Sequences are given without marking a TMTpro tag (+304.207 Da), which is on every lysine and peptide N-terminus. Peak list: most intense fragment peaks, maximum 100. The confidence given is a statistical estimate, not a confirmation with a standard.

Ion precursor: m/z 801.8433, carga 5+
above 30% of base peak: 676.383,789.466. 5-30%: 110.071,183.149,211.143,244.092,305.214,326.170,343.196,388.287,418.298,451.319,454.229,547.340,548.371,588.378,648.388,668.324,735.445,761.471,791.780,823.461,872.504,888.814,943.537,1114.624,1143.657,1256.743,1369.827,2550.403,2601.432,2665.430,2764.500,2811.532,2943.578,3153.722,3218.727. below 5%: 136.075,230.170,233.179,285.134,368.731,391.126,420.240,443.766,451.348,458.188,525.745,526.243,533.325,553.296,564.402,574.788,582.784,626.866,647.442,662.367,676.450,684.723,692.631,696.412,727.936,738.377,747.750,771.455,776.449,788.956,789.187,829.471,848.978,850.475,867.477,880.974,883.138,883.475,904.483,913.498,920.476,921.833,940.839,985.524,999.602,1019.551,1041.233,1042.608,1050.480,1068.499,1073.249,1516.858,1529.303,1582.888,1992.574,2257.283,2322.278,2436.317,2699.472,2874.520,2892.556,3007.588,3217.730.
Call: IEEIPLDQVDIDKENEM[Oxidation]LITVAHFHK 0.99
Modified residues: oxidation on M17
Formula: C161[13C]21H293N37[15N]6O54S
Monoisotopic mass: 4004.1750 Da
Protein: Ubiquitin carboxyl-terminal hydrolase 7 (Usp7, Q6A4J8)
Organism: Mus musculus
Neutral mass: 4004.180 Da
Residues whose order the peaks leave open: P5-L6, D12-N15
Annotated peaks: [(451.319, "y1"), (588.378, "y2"), (735.445, "y3"), (872.504, "y4"), (943.537, "y5"), (1042.608, "y6"), (1143.657, "y7"), (1256.743, "y8"), (1369.827, "y9"), (1516.858, "y10"), (823.461, "y11++"), (2436.317, "y15"), (850.475, "y16+++"), (888.814, "y17+++"), (921.833, "y18+++"), (418.298, "b1"), (547.340, "b2"), (676.383, "b3"), (789.466, "b4"), (999.602, "b6"), (1114.624, "b7"), (2257.283, "y14-CH4SO"), (2874.520, "y19-NH3"), (771.455, "b4-H2O"), (648.388, "a3"), (761.471, "a4"), (183.149, "internal IP-CO"), (211.143, "internal IP"), (244.092, "internal DQ"), (285.134, "internal HF"), (326.170, "internal PLD"), (391.126, "internal NEM[Oxidation]"), (454.229, "internal PLDQ"), (458.188, "internal DQVD"), (553.296, "internal PLDQV"), (668.324, "internal PLDQVD"), (776.449, "internal DIDK"), (110.071, "imm H"), (305.214, "tag ion")]

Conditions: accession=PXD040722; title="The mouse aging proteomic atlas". The analysed material came from Mus musculus. Conditions of this sample: strain: C57BL/6J; genotype: wild type; mixed in run: ages 6, 15, 24 and 30 months. Digestion: trypsin. MS/MS acquired on Orbitrap Fusion Lumos.